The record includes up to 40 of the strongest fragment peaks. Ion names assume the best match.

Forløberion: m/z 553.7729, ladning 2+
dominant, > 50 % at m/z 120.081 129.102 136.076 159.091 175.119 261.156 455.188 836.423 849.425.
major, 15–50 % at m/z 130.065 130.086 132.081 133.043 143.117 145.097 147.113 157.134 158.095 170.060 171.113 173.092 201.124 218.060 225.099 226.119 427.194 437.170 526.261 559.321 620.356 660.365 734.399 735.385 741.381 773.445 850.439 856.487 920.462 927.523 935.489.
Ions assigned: y1 +R at 175.119; y5 at 620.356; y7 +GG at 734.399; y8 +D at 849.425; y9 +A at 920.462; y1-NH3 at 158.095; immonium F at 120.081; immonium W at 159.091
Shortlist:
1. WADGGFGQIR [secure, 99%]
Modified residues: none
Molecular formula: C50H71N15O14
Theoretical neutral mass: 1105.5305 Da
Precursor mass error: +0.7 ppm
Intensity explained: 26%
Measured neutral mass: 1105.531 Da

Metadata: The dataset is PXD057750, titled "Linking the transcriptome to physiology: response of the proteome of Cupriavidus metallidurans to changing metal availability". Sample source (organism): Cupriavidus metallidurans CH34. Sample details: medium: Tris-buffered mineral salt medium with sodium gluconate. Digestion protease: trypsin. Recorded with HCD fragmentation (instrument: Orbitrap Exploris 480).